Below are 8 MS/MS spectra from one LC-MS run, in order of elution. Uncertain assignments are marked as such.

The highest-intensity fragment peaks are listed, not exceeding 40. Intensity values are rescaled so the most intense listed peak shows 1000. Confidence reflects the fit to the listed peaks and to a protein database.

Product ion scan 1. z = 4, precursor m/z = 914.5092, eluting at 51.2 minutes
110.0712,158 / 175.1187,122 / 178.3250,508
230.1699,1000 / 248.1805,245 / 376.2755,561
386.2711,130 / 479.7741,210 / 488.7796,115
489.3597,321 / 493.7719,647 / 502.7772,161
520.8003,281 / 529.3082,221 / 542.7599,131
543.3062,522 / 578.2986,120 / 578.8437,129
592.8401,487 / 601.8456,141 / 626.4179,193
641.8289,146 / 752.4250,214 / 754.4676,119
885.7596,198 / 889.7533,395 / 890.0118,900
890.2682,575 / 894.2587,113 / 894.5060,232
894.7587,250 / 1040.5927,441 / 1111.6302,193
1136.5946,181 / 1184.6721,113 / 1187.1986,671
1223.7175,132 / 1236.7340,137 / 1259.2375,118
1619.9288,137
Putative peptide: [TMT6plex]-RPAS[Phospho]EPHVVPQ[Deamidated]AVK[TMT6plex]PAVIQAPSETHIK[TMT6plex]
Match confidence: more likely than not, 80%
Close rivals: [TMT6plex]-RPAS[Phospho]EPHVVPQAVK[TMT6plex]PAVIQ[Deamidated]APSETHIK[TMT6plex] [less likely, 5%]; another sequence or form [less likely, 15%]
Species: Mus musculus; Neutral mass: 3654.008 Da
What each peak is for the first candidate:
110.0712,158 "Imm-H" / 175.1187,122 "unknown" / 178.3250,508 "unknown"
230.1699,1000 "cleaved tag" / 248.1805,245 "unknown" / 376.2755,561 "y1"
386.2711,130 "b1" / 479.7741,210 "unknown" / 488.7796,115 "unknown"
489.3597,321 "y2" / 493.7719,647 "b7-H3PO4^2+" / 502.7772,161 "unknown"
520.8003,281 "y7^2+" / 529.3082,221 "unknown" / 542.7599,131 "b7^2+"
543.3062,522 "b8-H3PO4^2+" / 578.2986,120 "unknown" / 578.8437,129 "unknown"
592.8401,487 "b9-H3PO4^2+" / 601.8456,141 "unknown" / 626.4179,193 "y3"
641.8289,146 "b9^2+" / 752.4250,214 "b5-H3PO4" / 754.4676,119 "int. PQ[Deamidated]AVK[TMT6plex]"
885.7596,198 "unknown" / 889.7533,395 "unknown" / 890.0118,900 "parent-H3PO4^4+"
890.2682,575 "parent-H3PO4^4+ isotope" / 894.2587,113 "unknown" / 894.5060,232 "unknown"
894.7587,250 "unknown" / 1040.5927,441 "y7" / 1111.6302,193 "y8"
1136.5946,181 "unknown" / 1184.6721,113 "b9-H3PO4" / 1187.1986,671 "y18^2+"
1223.7175,132 "b19-H3PO4^2+" / 1236.7340,137 "y19^2+" / 1259.2375,118 "b20-H3PO4^2+"
1619.9288,137 "y13"

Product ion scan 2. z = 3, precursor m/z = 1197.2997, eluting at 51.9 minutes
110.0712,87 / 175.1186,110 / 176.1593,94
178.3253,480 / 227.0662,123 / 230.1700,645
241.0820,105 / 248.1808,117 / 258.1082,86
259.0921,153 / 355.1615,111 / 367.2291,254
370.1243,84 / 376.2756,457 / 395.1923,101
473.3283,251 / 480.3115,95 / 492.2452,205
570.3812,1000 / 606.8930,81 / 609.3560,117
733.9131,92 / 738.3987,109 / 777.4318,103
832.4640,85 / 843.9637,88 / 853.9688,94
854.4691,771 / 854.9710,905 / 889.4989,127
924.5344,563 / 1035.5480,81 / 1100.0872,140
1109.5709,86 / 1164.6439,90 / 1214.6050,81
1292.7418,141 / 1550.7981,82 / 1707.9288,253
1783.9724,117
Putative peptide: [TMT6plex]-HLEELEEK[TMT6plex]SAT[Phospho]PPPAEPASLPQEPPK[TMT6plex] at M+1
Match confidence: almost certain, 98%
Close rivals: none found
Modified residues: a TMT 6/10/11-plex tag on the N-terminus, a TMT 6/10/11-plex tag on K8, phosphorylation on T11 and a TMT 6/10/11-plex tag on K26; Bond coverage: 14 of 25; Species: Mus musculus; Neutral mass: 3588.877 Da (M+1 peak)
What each peak is:
110.0712,87 "Imm-H" / 175.1186,110 "unknown" / 176.1593,94 "unknown"
178.3253,480 "unknown" / 227.0662,123 "unknown" / 230.1700,645 "cleaved tag"
241.0820,105 "int. EE-H2O" / 248.1808,117 "unknown" / 258.1082,86 "int. QE"
259.0921,153 "int. EE" / 355.1615,111 "int. PQE" / 367.2291,254 "b1"
370.1243,84 "unknown" / 376.2756,457 "y1" / 395.1923,101 "int. PPAE"
473.3283,251 "y2" / 480.3115,95 "b2" / 492.2452,205 "int. PPPAE"
570.3812,1000 "y3" / 606.8930,81 "unknown" / 609.3560,117 "b3"
733.9131,92 "b8^2+" / 738.3987,109 "b4" / 777.4318,103 "b9^2+"
832.4640,85 "unknown" / 843.9637,88 "y14^2+" / 853.9688,94 "unknown"
854.4691,771 "b11-H3PO4^2+" / 854.9710,905 "b11-H3PO4^2+ isotope" / 889.4989,127 "unknown"
924.5344,563 "y6" / 1035.5480,81 "unknown" / 1100.0872,140 "b16-H3PO4^2+"
1109.5709,86 "b7" / 1164.6439,90 "unknown" / 1214.6050,81 "unknown"
1292.7418,141 "y10" / 1550.7981,82 "unknown" / 1707.9288,253 "b11-H3PO4"
1783.9724,117 "y15"

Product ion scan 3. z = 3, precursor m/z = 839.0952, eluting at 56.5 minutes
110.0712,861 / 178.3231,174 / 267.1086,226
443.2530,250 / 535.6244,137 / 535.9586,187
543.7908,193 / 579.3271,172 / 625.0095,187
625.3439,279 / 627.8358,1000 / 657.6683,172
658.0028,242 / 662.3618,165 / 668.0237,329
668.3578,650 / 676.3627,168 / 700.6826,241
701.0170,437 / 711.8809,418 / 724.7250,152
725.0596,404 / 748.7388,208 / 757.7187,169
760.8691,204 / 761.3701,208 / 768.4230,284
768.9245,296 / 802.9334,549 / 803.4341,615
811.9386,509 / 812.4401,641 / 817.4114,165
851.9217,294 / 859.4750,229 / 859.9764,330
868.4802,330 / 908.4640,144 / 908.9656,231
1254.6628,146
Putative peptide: [TMT6plex]-SVRPTDSNVS[Phospho]PAISIHEIGAVG
Match confidence: more likely than not, 70%
Close rivals: another sequence or form [less likely, 30%]
Neutral mass: 2514.264 Da
What each peak is:
110.0712,861 "Imm-H" / 178.3231,174 "unknown" / 267.1086,226 "int. HE"
443.2530,250 "b6^2+" / 535.6244,137 "unknown" / 535.9586,187 "unknown"
543.7908,193 "b8^2+" / 579.3271,172 "unknown" / 625.0095,187 "unknown"
625.3439,279 "unknown" / 627.8358,1000 "b10-H3PO4^2+" / 657.6683,172 "unknown"
658.0028,242 "unknown" / 662.3618,165 "unknown" / 668.0237,329 "unknown"
668.3578,650 "unknown" / 676.3627,168 "b11-H3PO4^2+" / 700.6826,241 "unknown"
701.0170,437 "unknown" / 711.8809,418 "b12-H3PO4^2+" / 724.7250,152 "unknown"
725.0596,404 "unknown" / 748.7388,208 "unknown" / 757.7187,169 "unknown"
760.8691,204 "b12^2+" / 761.3701,208 "b12^2+ isotope" / 768.4230,284 "b13-H3PO4^2+"
768.9245,296 "b13-H3PO4^2+ isotope" / 802.9334,549 "unknown" / 803.4341,615 "unknown"
811.9386,509 "b14-H3PO4^2+" / 812.4401,641 "b14-H3PO4^2+ isotope" / 817.4114,165 "b13^2+"
851.9217,294 "b14-H2O^2+" / 859.4750,229 "unknown" / 859.9764,330 "unknown"
868.4802,330 "b6-NH3" / 908.4640,144 "b15-H2O^2+" / 908.9656,231 "b15-NH3^2+"
1254.6628,146 "b10-H3PO4"

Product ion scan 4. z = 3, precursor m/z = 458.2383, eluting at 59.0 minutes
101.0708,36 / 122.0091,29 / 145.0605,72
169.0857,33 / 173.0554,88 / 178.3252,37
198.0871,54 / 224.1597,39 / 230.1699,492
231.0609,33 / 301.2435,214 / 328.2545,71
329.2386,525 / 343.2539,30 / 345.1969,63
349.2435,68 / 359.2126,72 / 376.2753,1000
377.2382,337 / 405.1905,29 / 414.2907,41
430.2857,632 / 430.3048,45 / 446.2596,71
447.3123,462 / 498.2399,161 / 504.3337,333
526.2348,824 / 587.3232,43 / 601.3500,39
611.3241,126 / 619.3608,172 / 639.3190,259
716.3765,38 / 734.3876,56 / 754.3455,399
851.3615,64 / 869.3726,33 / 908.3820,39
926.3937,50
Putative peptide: [TMT6plex]-FC[Methylthio]LDN[Deamidated]GAK[TMT6plex]
Match confidence: almost certain, 99%
Close rivals: none found
Modified residues: a TMT 6/10/11-plex tag on the N-terminus, methylthio (MMTS) blocking on C2, deamidation on N5 and a TMT 6/10/11-plex tag on K8; Bond coverage: 7 of 7; Species: Mus musculus; Neutral mass: 1371.693 Da
What each peak is:
101.0708,36 "unknown" / 122.0091,29 "unknown" / 145.0605,72 "int. N[Deamidated]G-CO"
169.0857,33 "unknown" / 173.0554,88 "int. N[Deamidated]G" / 178.3252,37 "unknown"
198.0871,54 "unknown" / 224.1597,39 "y2^2+" / 230.1699,492 "cleaved tag"
231.0609,33 "int. DN[Deamidated]" / 301.2435,214 "unknown" / 328.2545,71 "unknown"
329.2386,525 "unknown" / 343.2539,30 "unknown" / 345.1969,63 "unknown"
349.2435,68 "a1" / 359.2126,72 "unknown" / 376.2753,1000 "y1"
377.2382,337 "b1" / 405.1905,29 "unknown" / 414.2907,41 "unknown"
430.2857,632 "y2-NH3" / 430.3048,45 "unknown" / 446.2596,71 "unknown"
447.3123,462 "y2" / 498.2399,161 "a2" / 504.3337,333 "y3"
526.2348,824 "b2" / 587.3232,43 "unknown" / 601.3500,39 "y4-H2O"
611.3241,126 "a3" / 619.3608,172 "y4" / 639.3190,259 "b3"
716.3765,38 "y5-H2O" / 734.3876,56 "y5" / 754.3455,399 "b4"
851.3615,64 "b5-H2O" / 869.3726,33 "b5" / 908.3820,39 "b6-H2O"
926.3937,50 "b6"

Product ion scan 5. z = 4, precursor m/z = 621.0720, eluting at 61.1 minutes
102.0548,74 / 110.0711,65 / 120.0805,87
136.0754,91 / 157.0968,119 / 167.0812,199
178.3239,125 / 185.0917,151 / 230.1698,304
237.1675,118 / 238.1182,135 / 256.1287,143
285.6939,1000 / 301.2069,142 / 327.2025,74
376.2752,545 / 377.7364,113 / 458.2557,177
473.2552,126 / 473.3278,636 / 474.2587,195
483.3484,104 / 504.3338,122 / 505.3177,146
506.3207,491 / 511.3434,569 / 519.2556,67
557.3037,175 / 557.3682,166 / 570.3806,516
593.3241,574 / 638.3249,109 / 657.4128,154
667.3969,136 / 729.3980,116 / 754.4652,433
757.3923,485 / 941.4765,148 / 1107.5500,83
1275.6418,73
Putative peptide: [TMT6plex]-APIPC[Methylthio]PSPS[Phospho]PAPSAVPSPPK[TMT6plex]
Match confidence: highly likely, 90%
Close rivals: none found
Modified residues: a TMT 6/10/11-plex tag on the N-terminus, methylthio (MMTS) blocking on C5, phosphorylation on S9 and a TMT 6/10/11-plex tag on K20; Bond coverage: 9 of 19; Species: Mus musculus; Neutral mass: 2480.259 Da; Specificity: one end was not made by the enzyme
What each peak is:
102.0548,74 "unknown" / 110.0711,65 "unknown" / 120.0805,87 "unknown"
136.0754,91 "unknown" / 157.0968,119 "int. PS-CO" / 167.0812,199 "int. PS-H2O"
178.3239,125 "unknown" / 185.0917,151 "int. PS" / 230.1698,304 "cleaved tag"
237.1675,118 "y2^2+" / 238.1182,135 "int. APS-H2O" / 256.1287,143 "int. APS"
285.6939,1000 "y3^2+" / 301.2069,142 "b1" / 327.2025,74 "unknown"
376.2752,545 "y1" / 377.7364,113 "y5^2+" / 458.2557,177 "unknown"
473.2552,126 "unknown" / 473.3278,636 "y2" / 474.2587,195 "unknown"
483.3484,104 "a3" / 504.3338,122 "unknown" / 505.3177,146 "unknown"
506.3207,491 "unknown" / 511.3434,569 "b3" / 519.2556,67 "unknown"
557.3037,175 "unknown" / 557.3682,166 "unknown" / 570.3806,516 "y3"
593.3241,574 "unknown" / 638.3249,109 "unknown" / 657.4128,154 "y4"
667.3969,136 "unknown" / 729.3980,116 "a5" / 754.4652,433 "y5"
757.3923,485 "b5" / 941.4765,148 "b7" / 1107.5500,83 "b9-H3PO4"
1275.6418,73 "b11-H3PO4"

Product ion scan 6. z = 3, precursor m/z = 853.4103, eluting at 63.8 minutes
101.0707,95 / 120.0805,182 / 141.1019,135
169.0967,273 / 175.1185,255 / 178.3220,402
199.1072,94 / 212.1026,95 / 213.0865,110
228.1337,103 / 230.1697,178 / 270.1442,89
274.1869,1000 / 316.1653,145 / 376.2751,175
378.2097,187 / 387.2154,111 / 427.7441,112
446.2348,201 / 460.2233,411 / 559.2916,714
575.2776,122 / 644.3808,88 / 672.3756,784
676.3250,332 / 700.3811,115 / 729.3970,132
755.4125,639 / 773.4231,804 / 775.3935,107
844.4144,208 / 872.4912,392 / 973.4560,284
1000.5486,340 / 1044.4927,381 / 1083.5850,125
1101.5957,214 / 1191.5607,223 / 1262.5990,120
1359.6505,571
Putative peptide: [TMT6plex]-N[Deamidated]DVITVQTPAFAES[Phospho]VTEGDVR
Match confidence: highly likely, 90%
Close rivals: none found
Modified residues: a TMT 6/10/11-plex tag on the N-terminus, deamidation on N1 and phosphorylation on S14; Bond coverage: 13 of 20; Species: Mus musculus; Neutral mass: 2557.209 Da
What each peak is:
101.0707,95 "Imm-Q" / 120.0805,182 "Imm-F" / 141.1019,135 "int. PA-CO"
169.0967,273 "int. PA" / 175.1185,255 "y1" / 178.3220,402 "unknown"
199.1072,94 "int. TP" / 212.1026,95 "unknown" / 213.0865,110 "unknown"
228.1337,103 "int. VQ" / 230.1697,178 "cleaved tag" / 270.1442,89 "int. TPA"
274.1869,1000 "y2" / 316.1653,145 "int. PAF" / 376.2751,175 "unknown"
378.2097,187 "unknown" / 387.2154,111 "unknown" / 427.7441,112 "unknown"
446.2348,201 "y4" / 460.2233,411 "b2" / 559.2916,714 "b3"
575.2776,122 "y5" / 644.3808,88 "a4" / 672.3756,784 "b4"
676.3250,332 "y6" / 700.3811,115 "unknown" / 729.3970,132 "unknown"
755.4125,639 "b5-H2O" / 773.4231,804 "b5" / 775.3935,107 "y7"
844.4144,208 "y8-H3PO4" / 872.4912,392 "b6" / 973.4560,284 "y9-H3PO4"
1000.5486,340 "b7" / 1044.4927,381 "y10-H3PO4" / 1083.5850,125 "b8-H2O"
1101.5957,214 "b8" / 1191.5607,223 "y11-H3PO4" / 1262.5990,120 "y12-H3PO4"
1359.6505,571 "y13-H3PO4"

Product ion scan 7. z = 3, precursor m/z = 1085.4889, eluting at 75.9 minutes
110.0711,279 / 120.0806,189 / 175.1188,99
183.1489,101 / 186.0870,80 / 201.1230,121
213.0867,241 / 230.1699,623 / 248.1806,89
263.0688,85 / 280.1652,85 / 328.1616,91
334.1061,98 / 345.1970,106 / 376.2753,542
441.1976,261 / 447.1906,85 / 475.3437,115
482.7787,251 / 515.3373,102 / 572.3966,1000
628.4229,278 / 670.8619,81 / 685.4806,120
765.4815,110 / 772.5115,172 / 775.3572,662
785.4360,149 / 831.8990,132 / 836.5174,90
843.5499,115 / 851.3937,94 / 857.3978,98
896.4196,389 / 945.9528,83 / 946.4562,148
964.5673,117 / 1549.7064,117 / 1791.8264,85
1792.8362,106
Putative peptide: [TMT6plex]-DK[TMT6plex]FDSC[Methylthio]SFDLEVHESTGTT[Phospho]PNIDI
Match confidence: about even, 60%
Close rivals: [TMT6plex]-DK[TMT6plex]FDSC[Methylthio]SFDLEVHESTGT[Phospho]TPNIDI [less likely, 10%]; [TMT6plex]-DK[TMT6plex]FDSC[Methylthio]SFDLEVHES[Phospho]TGTTPNIDI [less likely, 10%]; [TMT6plex]-DK[TMT6plex]FDSC[Methylthio]SFDLEVHEST[Phospho]GTTPNIDI [less likely, 5%]; another sequence or form [less likely, 15%]
Species: Mus musculus; Neutral mass: 3253.445 Da
What each peak is for the first candidate:
110.0711,279 "Imm-H" / 120.0806,189 "Imm-F" / 175.1188,99 "unknown"
183.1489,101 "unknown" / 186.0870,80 "unknown" / 201.1230,121 "unknown"
213.0867,241 "unknown" / 230.1699,623 "cleaved tag" / 248.1806,89 "unknown"
263.0688,85 "unknown" / 280.1652,85 "unknown" / 328.1616,91 "unknown"
334.1061,98 "unknown" / 345.1970,106 "b1" / 376.2753,542 "unknown"
441.1976,261 "unknown" / 447.1906,85 "unknown" / 475.3437,115 "unknown"
482.7787,251 "b4^2+" / 515.3373,102 "unknown" / 572.3966,1000 "unknown"
628.4229,278 "unknown" / 670.8619,81 "unknown" / 685.4806,120 "unknown"
765.4815,110 "unknown" / 772.5115,172 "unknown" / 775.3572,662 "b9^2+"
785.4360,149 "unknown" / 831.8990,132 "b10^2+" / 836.5174,90 "unknown"
843.5499,115 "unknown" / 851.3937,94 "unknown" / 857.3978,98 "unknown"
896.4196,389 "b11^2+" / 945.9528,83 "b12^2+" / 946.4562,148 "b12^2+ isotope"
964.5673,117 "unknown" / 1549.7064,117 "b9" / 1791.8264,85 "b11"
1792.8362,106 "b11 isotope"

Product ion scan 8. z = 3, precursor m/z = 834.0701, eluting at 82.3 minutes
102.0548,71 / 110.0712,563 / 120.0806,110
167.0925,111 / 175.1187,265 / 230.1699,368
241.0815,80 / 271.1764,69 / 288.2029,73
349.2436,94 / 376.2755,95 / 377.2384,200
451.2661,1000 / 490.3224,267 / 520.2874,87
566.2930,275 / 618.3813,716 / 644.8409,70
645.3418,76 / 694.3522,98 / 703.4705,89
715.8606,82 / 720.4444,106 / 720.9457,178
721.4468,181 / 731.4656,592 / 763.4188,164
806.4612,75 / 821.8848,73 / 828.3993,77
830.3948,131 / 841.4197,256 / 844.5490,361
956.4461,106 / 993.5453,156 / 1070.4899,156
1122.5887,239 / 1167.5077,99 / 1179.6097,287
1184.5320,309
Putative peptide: [TMT6plex]-FLQLLC[Methylthio]EGHNNDFQN[Deamidated]YLR
Match confidence: almost certain, 99%
Close rivals: none found
Modified residues: a TMT 6/10/11-plex tag on the N-terminus, methylthio (MMTS) blocking on C6 and deamidation on N15; Bond coverage: 17 of 17; Species: Mus musculus; Neutral mass: 2499.188 Da
What each peak is:
102.0548,71 "Imm-E" / 110.0712,563 "Imm-H" / 120.0806,110 "Imm-F"
167.0925,111 "unknown" / 175.1187,265 "y1" / 230.1699,368 "cleaved tag"
241.0815,80 "unknown" / 271.1764,69 "y2-NH3" / 288.2029,73 "y2"
349.2436,94 "a1" / 376.2755,95 "unknown" / 377.2384,200 "b1"
451.2661,1000 "y3" / 490.3224,267 "b2" / 520.2874,87 "unknown"
566.2930,275 "y4" / 618.3813,716 "b3" / 644.8409,70 "unknown"
645.3418,76 "unknown" / 694.3522,98 "y5" / 703.4705,89 "a4"
715.8606,82 "b10^2+" / 720.4444,106 "unknown" / 720.9457,178 "unknown"
721.4468,181 "unknown" / 731.4656,592 "b4" / 763.4188,164 "unknown"
806.4612,75 "unknown" / 821.8848,73 "b12-NH3^2+" / 828.3993,77 "parent-NH3^3+"
830.3948,131 "b12^2+" / 841.4197,256 "y6" / 844.5490,361 "b5"
956.4461,106 "y7" / 993.5453,156 "b6" / 1070.4899,156 "y8"
1122.5887,239 "b7" / 1167.5077,99 "y9-NH3" / 1179.6097,287 "b8"
1184.5320,309 "y9"

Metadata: Sample organism: Mus musculus. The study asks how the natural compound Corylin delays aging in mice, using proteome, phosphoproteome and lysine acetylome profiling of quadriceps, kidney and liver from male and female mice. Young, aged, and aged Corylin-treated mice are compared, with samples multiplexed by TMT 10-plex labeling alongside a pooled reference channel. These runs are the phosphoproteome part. Recorded for this sample: strain: C57BL/6J; material: quadriceps muscle; extract: TiO2 phosphopeptide enrichment (acetyl-lysine flow-through); sex: female; mixed groups: young, aged, aged + Corylin, pooled reference. Proteins were cut into peptides with trypsin. Instrument used: Orbitrap Fusion Lumos.